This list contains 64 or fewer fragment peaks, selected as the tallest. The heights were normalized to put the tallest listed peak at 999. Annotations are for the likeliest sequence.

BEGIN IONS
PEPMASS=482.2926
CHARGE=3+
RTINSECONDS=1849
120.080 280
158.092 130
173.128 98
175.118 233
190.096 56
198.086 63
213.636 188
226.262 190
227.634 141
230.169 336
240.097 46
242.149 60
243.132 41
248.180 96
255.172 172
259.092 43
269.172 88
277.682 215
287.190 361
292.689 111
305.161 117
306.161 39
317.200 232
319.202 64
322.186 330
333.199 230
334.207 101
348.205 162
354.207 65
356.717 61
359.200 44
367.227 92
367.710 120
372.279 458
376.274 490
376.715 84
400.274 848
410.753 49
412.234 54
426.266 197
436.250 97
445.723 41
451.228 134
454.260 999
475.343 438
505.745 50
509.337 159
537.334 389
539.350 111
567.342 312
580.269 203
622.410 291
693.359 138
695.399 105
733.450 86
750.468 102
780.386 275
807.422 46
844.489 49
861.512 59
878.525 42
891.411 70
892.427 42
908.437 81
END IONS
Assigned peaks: immonium F = 120.080; b2^2+ = 227.634; intact tag = 230.169; b1 = 317.200; b4^2+ = 348.205; y4-17^2+ = 367.227; y1 = 376.274; b5^2+ = 412.234; a2 = 426.266; b2-18 = 436.250; b2 = 454.260; y2 = 475.343; a3 = 539.350; b3 = 567.342; y3 = 622.410; b4 = 695.399; y4-17 = 733.450; y4 = 750.468; y5 = 878.525
Possible peptides:
  [+229.1629]-SHIQQFVK[+229.1629]: 99%
Error: -3.0 ppm | Matched intensity: 41% | Bond coverage: 7 of 7 | Protein: NEDD4-binding protein 1 (N4BP1, O75113) | Location: 132-139 | Observed mass: 1443.856 Da

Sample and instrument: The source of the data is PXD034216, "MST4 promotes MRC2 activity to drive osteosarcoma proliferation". The sample analysed here came from Homo sapiens. Experimental condition: strain: SaOS-2; material: osteosarcoma cells; tmt mix: MST4 overexpression and empty vector control, three replicates each. The sample was digested using trypsin. Spectra were acquired by HCD fragmentation; the instrument was Orbitrap Fusion.